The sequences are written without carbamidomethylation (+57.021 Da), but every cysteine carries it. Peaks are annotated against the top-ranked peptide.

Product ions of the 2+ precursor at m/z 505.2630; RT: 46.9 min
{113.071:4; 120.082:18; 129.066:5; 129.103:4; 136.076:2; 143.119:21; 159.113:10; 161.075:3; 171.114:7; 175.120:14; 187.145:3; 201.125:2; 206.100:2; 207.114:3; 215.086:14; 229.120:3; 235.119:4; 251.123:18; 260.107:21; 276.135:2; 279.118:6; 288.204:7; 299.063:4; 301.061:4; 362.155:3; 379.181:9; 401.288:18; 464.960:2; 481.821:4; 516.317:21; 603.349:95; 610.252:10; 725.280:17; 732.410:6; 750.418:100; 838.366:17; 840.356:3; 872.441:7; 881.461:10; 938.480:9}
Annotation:
  175.120 y1 +R
  288.204 y2 +I
  401.288 y3 +L
  516.317 y4 +D
  603.349 y5 +S
  750.418 y6 +F
  881.461 y7 +M
  938.480 y8 +G
  129.066 b2 +AG
  260.107 b3 +M
  732.410 y6-H2O
  201.125 internal DL-CO
  229.120 internal DL
  251.123 internal MF-CO
  279.118 internal MF
  120.082 imm. F
First choice: AGMFSDLIR
Reliability: very high, 99%
Formula: C44H72N12O13S
Calculated monoisotopic mass: 1008.5063 Da
Error: +5.1 ppm
Matched intensity: 69%
Bond coverage: 8 of 8
Species: Homo sapiens
Precursor neutral mass: 1008.511 Da
Order not shown by the fragments: none

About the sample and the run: The sample comes from Homo sapiens. Tandem mass spectra were obtained by HCD.